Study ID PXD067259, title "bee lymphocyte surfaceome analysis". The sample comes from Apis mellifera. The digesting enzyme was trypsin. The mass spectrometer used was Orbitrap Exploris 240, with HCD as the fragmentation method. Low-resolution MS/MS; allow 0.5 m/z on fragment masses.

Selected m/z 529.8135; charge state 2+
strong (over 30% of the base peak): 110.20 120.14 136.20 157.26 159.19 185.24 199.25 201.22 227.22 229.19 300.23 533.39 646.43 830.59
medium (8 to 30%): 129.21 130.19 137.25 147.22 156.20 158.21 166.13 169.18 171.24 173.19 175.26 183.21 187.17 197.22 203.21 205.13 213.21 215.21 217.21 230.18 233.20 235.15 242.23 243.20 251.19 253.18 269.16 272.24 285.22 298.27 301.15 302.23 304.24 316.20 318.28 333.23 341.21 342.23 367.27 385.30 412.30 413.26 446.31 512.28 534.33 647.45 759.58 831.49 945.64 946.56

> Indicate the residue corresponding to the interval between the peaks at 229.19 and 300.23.
The step is 71.04; alanine (A) has residue mass 71.04 and matches it.

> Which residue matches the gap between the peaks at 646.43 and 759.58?
The interval measures 113.15 and matches leucine or isoleucine (L/I), residue mass 113.08.

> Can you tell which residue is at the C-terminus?
Arginine, R.

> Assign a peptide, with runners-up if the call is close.
LDALLSITGR [high]

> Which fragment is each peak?
175.26 (y1); 333.23 (y3); 446.31 (y4); 533.39 (y5); 646.43 (y6); 759.58 (y7); 830.59 (y8); 945.64 (y9); 229.19 (b2); 300.23 (b3); 413.26 (b4); 157.26 (y1-18); 215.21 (y2-17); 316.20 (y3-17); 201.22 (a2); 272.24 (a3); 385.30 (a4); 534.33 (y5 13C); 647.45 (y6 13C); 831.49 (y8 13C); 946.56 (y9 13C)